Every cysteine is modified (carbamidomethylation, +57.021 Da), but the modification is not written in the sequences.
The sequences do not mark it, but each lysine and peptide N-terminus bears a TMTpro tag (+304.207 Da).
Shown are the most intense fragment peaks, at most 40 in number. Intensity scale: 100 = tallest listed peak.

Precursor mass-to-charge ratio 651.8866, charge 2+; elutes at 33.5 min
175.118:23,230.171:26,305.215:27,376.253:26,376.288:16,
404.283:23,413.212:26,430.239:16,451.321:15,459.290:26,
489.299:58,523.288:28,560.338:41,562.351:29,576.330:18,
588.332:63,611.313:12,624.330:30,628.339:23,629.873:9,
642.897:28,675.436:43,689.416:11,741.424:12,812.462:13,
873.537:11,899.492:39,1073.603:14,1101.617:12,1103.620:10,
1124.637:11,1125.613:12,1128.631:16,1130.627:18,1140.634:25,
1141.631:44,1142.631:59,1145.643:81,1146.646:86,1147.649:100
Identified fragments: 675.436 [b4], 899.492 [y9], 562.351 [b3], 305.215 [cleaved tag], 413.212 [y4-NH3], 175.118 [y1], 404.283 [b1], 628.339 [y6], 430.239 [y4], 376.288 [a1], 812.462 [y8], 741.424 [y7], 611.313 [y6-NH3], 873.537 [b6]
Sequence: VSALPTPASR (prob. 99%)
Chemical formula: C51[13C]7H100N14[15N]2O17 | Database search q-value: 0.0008 | Protein: G2 and S phase-expressed protein 1 (GTSE1, Q9NYZ3) | Position in protein: 527-536 | Protein's organism: Homo sapiens | Observed mass: 1301.759 Da | Order taken from the database: P5-T6, P7-S9

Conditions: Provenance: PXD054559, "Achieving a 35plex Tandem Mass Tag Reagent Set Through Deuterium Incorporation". Sample: Homo sapiens. Recorded for this sample: material: cells. Enzyme: trypsin. MS2 fragmentation method: HCD.